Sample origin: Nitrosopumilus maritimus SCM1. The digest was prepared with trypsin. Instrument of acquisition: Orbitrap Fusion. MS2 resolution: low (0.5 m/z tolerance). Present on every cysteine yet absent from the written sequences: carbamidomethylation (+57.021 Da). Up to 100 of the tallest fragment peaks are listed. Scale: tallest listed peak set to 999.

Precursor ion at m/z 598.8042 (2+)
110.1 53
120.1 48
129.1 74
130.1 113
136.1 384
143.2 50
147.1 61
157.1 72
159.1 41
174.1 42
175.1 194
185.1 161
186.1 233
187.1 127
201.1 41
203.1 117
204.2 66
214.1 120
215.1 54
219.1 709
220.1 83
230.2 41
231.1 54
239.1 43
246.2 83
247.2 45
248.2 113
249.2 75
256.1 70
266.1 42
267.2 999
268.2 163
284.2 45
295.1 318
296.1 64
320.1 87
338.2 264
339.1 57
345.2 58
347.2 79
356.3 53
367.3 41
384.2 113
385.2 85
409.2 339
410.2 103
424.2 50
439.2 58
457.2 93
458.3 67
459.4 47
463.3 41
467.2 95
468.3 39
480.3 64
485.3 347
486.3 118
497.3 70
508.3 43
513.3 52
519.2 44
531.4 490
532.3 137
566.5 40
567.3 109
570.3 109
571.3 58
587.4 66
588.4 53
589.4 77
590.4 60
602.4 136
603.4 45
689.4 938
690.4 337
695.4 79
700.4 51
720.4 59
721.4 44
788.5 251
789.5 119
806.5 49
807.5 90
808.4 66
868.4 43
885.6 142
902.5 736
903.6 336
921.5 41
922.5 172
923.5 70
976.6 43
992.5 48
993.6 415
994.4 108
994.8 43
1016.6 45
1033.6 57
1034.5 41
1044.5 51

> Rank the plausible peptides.
YMNVSAPSVTK 0.99

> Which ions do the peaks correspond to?
267.2: a2, 689.4: y7, 902.5: y9, 531.4: y5, 409.2: b3, 690.4: y7 iso1, 903.6: y9 iso1, 295.1: b2, 788.5: y8, 885.6: y9-17, 532.3: y5 iso1, 602.4: y6, 789.5: y8 iso1, 130.1: y1-17, 248.2: y2, 567.3: a5, 410.2: b3 iso1, 347.2: y3, 129.1: y1-18, 480.3: a4, 147.1: y1, 513.3: y5-18, 1016.6: y10-17, 603.4: y6 iso1, 508.3: b4, 921.5: a9, 230.2: y2-18

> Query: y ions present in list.
y1, y2, y3, y5, y6, y7, y8 and y9.

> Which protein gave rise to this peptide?
Iron (Metal) dependent repressor, DtxR family (Nmar_1053, A9A3L7), residues 52 to 62.

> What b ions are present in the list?
b2, b3 and b4.

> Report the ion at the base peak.
m/z 267.2 is assigned as a2, that is, the first 2 residues (YM), charge 1+, minus CO.